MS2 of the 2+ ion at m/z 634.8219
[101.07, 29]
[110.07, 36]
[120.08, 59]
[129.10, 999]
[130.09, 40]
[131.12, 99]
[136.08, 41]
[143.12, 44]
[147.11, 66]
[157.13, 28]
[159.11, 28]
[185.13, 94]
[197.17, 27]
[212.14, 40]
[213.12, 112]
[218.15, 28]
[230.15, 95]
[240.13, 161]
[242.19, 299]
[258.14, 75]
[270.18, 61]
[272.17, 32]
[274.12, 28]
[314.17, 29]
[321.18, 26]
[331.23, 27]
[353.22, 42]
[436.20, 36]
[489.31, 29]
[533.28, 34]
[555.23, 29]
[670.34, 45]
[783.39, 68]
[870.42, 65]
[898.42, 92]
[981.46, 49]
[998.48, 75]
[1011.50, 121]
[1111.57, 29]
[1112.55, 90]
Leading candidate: [Carbamidomethyl]-VTIDSSYDIAK
How sure: fairly confident
Mods: carbamidomethylation on the N-terminus | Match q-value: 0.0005 | From protein: Chitinase-3-like protein 1 (CHI3L1, P36222) | Residues: 183-193 | Protein's organism: Homo sapiens | Stretches of unproven order: S5-D8
Peak annotations: {"a1": 129.10, "y1-NH3": 130.09, "immonium Y": 136.08, "y1": 147.11, "IA-CO internal": 157.13, "IA internal": 185.13, "y2": 218.15, "a2": 230.15, "b2-H2O": 240.13, "b2": 258.14, "y3": 331.23, "b3-H2O": 353.22, "y7": 783.39, "y8": 898.42, "y9": 1011.50, "y10": 1112.55}

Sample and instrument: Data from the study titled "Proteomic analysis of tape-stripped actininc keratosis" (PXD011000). The sample is from Homo sapiens. Sample details: material: skin stratum corneum (tape strip); clinical group: actinic keratosis lesion. Protease used: trypsin. Fragmentation: HCD; instrument: Q Exactive.